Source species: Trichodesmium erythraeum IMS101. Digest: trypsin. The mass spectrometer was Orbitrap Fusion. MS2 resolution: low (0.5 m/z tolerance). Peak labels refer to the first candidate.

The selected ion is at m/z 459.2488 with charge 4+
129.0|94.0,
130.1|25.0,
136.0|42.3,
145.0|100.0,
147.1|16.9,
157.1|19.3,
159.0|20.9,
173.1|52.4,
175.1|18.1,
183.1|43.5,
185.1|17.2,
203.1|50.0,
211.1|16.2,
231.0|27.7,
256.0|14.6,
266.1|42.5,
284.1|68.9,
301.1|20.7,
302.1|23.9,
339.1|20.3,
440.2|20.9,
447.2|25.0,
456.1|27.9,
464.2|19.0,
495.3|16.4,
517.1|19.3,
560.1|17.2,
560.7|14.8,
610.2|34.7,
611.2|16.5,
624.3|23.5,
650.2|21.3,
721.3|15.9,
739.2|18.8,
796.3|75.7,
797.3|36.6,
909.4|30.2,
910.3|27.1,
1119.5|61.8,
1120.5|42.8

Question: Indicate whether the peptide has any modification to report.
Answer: No, there is none to report.

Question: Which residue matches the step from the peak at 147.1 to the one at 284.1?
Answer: Gap 137.0: histidine (H), residue mass 137.1.

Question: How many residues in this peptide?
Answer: Residue count: 16.

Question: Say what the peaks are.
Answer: a2 145.0, y1-18 129.0, y6 796.3, y2 284.1, y9 1119.5, b2 173.1, y9 13C 1120.5, y2-18 266.1, imm. Y 136.0, y6 13C 797.3, y4 610.2, y7 909.4, b5-18 456.1, y3 447.2, y10^2 624.3, y5 739.2, y9^2 560.1, y1 147.1, y4 13C 611.2, y5-18 721.3, b3-18 256.0

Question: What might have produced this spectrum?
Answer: TATEAIKPILGEYYHK - 0.99

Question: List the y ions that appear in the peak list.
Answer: y1, y2, y3, y4, y5, y6, y7, y9 and y10.

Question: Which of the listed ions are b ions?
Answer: b2.

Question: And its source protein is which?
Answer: Delta(12)-fatty acid dehydrogenase (Tery_4492, Q10W96), residues 302 to 317.